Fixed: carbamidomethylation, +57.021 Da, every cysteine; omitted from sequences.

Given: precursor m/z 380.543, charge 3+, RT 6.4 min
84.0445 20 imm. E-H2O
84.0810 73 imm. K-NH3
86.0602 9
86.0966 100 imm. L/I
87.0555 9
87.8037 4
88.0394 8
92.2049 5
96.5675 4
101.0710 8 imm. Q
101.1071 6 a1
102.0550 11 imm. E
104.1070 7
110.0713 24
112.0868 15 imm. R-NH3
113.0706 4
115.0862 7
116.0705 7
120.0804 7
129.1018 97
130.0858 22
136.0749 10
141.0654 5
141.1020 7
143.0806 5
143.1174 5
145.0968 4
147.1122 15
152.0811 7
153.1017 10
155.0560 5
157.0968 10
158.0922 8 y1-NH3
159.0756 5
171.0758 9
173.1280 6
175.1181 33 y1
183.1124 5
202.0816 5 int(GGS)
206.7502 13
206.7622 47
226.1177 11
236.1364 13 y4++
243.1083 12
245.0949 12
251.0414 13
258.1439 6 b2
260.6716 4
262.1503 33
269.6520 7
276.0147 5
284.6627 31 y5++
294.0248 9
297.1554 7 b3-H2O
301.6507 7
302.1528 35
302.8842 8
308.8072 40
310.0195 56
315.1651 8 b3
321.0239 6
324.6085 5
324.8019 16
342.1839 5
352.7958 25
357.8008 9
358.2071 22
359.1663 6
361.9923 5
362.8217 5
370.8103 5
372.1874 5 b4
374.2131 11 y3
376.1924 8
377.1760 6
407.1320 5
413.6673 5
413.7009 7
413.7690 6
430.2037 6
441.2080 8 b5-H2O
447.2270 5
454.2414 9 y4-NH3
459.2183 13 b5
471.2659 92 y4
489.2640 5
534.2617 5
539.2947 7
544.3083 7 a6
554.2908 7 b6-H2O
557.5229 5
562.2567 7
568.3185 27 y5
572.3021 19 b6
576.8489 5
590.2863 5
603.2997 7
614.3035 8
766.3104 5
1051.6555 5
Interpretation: KEGGSLPPQAR
Match confidence: 0.99
Modified residues: none
Chemical formula: C48H82N16O16
Theoretical neutral mass: 1138.6095 Da
Matched intensity: 39%
Bond coverage: 8 of 10
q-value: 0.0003
Protein: Basement membrane-specific heparan sulfate proteoglycan core protein (Hspg2, E9PZ16)
Protein's organism: Mus musculus
Measured neutral mass: 1138.607 Da
Order not shown by the fragments: K1-E2, Q9-A10

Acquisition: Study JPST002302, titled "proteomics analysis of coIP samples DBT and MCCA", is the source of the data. Sampled organism(s): Mus musculus. Heart lysates in RIPA buffer immunoprecipitated with anti-DBT, anti-MCCA or IgG on protein G beads; tryptic peptides analysed label-free by nanoLC C18 on Q Exactive HF, positive ESI, data-dependent acquisition. Sample conditions: treatment: anti-MCCA antibody pull-down. Proteins were proteolysed with trypsin. These are HCD spectra.